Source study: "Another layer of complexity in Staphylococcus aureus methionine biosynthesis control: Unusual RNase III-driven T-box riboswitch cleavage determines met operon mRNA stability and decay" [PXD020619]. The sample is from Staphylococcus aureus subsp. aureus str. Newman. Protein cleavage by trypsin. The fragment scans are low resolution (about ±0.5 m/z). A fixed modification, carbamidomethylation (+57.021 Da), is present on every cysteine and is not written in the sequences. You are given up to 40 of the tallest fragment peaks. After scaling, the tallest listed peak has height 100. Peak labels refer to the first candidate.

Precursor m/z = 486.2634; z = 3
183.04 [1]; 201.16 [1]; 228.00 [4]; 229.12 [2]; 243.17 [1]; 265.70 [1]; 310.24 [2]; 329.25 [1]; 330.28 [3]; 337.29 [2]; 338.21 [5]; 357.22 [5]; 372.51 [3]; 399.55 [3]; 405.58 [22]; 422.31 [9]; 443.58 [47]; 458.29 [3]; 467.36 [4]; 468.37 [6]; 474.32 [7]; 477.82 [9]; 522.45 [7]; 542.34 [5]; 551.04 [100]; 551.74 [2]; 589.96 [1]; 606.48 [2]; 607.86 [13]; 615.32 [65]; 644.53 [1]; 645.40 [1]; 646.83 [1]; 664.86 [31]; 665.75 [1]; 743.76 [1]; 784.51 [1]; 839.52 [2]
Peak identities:
- 330.28: y5^2
- 422.31: y7^2
- 551.04: y9^2
- 607.86: y10^2
- 405.58: y10^3
- 664.86: y11^2
- 443.58: y11^3
- 477.82: y8-18^2
- 542.34: y9-18^2
- 338.21: b3-18
- 467.36: b4-18
Top candidate: EIIEEALEQARR [0.99]
Modifications: none | Monoisotopic mass: 1455.7682 Da | Backbone bonds with an ion: 5 of 11 | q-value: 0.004 | Protein match: Polyribonucleotide nucleotidyltransferase (pnp, A6QGH3) | Protein positions: 521-532 | Stretches of unproven order: A6-L7, E8-R12